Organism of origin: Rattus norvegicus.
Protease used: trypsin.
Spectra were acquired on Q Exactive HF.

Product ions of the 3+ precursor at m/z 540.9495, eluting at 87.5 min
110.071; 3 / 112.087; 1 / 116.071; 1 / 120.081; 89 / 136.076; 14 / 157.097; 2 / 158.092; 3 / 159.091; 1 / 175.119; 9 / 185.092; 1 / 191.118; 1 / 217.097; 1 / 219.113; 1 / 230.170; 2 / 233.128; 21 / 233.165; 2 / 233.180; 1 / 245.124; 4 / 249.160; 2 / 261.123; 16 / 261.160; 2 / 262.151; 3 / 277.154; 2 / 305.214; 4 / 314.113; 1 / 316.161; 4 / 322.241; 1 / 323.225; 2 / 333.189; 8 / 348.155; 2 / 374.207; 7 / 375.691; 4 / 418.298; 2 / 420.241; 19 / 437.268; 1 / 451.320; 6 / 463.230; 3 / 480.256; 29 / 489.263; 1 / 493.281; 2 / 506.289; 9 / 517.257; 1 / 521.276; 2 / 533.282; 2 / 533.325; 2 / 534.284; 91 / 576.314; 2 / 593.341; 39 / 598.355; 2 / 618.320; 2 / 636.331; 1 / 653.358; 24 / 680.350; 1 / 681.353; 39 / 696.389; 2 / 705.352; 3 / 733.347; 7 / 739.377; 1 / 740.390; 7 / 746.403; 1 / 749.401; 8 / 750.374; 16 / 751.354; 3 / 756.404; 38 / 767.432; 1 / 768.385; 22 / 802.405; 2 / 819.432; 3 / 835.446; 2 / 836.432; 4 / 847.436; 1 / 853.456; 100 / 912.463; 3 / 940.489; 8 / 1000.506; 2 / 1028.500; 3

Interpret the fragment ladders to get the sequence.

The uncharged mass of the precursor at m/z 540.9495 (3+) is 1619.827 Da.

The y ladder begins at 19.018 (water plus a proton) and is read from the C-terminus:
y1 175.119: +156.101 = R
y2 262.151: +87.032 = S
y3 333.189: +71.038 = A
y4 480.256: +147.067 = F
y5 593.341: +113.085 = L/I
y6 756.404: +163.063 = Y
y7 853.456: +97.052 = P
y8 940.489: +87.033 = S
From the final y ion to the full peptide (MH+): 680.34 = a gap, left open

b ions read from the N-terminal end; the starting point is a proton (1.007):
b1 420.241: +419.234 = D with the terminal +304.21
b2 534.284: +114.043 = N
b3 681.353: +147.069 = F
b4 768.385: +87.032 = S
b6 1028.500: +260.115 = maybe L/I + M(+15.99), or P + Y; order not shown

The matched peptide is (tmtpro)-DNFSPYLFASR, calculated mass 1619.827 Da. The mass differences alone cannot distinguish L from I.

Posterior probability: 0.99
Peak assignments:
ion	m/z
immonium R-NH3	112.087
immonium F	120.081
immonium Y	136.076
internal SP-CO	157.097
y1-NH3	158.092
y1	175.119
internal SP	185.092
internal FA-CO	191.118
internal FA	219.113
internal PY-CO	233.128
internal LF-CO	233.165
y2-NH3	245.124
internal YL-CO	249.160
internal PY	261.123
internal LF	261.160
y2	262.151
internal YL	277.154
cleaved tag	305.214
y3-NH3	316.161
y3	333.189
internal SPY	348.155
internal PYL	374.207
b1	420.241
y4-NH3	463.230
y4	480.256
a2	506.289
b2-NH3	517.257
internal PYLF	521.276
b2	534.284
y5-NH3	576.314
y5	593.341
a3	653.358
b3	681.353
y6-NH3	739.377
a4	740.390
b4-H2O	750.374
b4-NH3	751.354
y6	756.404
b4	768.385
y7-H2O	835.446
y7-NH3	836.432
y7	853.456
y8	940.489
a6	1000.506
b6	1028.500